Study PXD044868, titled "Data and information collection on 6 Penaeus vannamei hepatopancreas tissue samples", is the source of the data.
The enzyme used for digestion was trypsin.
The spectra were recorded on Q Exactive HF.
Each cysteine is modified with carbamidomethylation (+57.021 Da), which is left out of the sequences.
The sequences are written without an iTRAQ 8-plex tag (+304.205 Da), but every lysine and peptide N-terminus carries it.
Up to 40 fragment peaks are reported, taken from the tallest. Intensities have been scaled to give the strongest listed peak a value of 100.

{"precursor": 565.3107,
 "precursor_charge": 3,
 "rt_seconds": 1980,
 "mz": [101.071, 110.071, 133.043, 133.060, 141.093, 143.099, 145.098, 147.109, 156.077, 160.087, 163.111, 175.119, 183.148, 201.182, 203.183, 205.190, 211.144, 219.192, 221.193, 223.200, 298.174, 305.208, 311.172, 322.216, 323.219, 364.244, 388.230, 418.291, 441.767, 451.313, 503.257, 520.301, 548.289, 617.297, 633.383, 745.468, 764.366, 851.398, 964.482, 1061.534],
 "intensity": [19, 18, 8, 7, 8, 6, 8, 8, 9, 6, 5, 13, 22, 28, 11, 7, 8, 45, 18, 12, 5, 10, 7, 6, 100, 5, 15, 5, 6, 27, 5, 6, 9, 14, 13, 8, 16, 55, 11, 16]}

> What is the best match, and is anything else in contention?
LSQPLSFNDNVR, 99%

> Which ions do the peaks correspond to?
101.071 -> imm Q; 175.119 -> y1; 298.174 -> internal PLS; 388.230 -> y3; 418.291 -> b1; 503.257 -> y4; 617.297 -> y5; 633.383 -> b3; 764.366 -> y6; 851.398 -> y7; 964.482 -> y8; 1061.534 -> y9

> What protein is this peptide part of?
Trypsin (C7M84_012957, A0A3R7M720), residues 132 to 143 (other genes whose proteins hold it: 6).

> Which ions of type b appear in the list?
b1 and b3.

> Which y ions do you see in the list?
y1, y3, y4, y5, y6, y7, y8 and y9.

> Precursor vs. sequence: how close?
The deviation from the calculated m/z of 565.3107 is 0.0 ppm.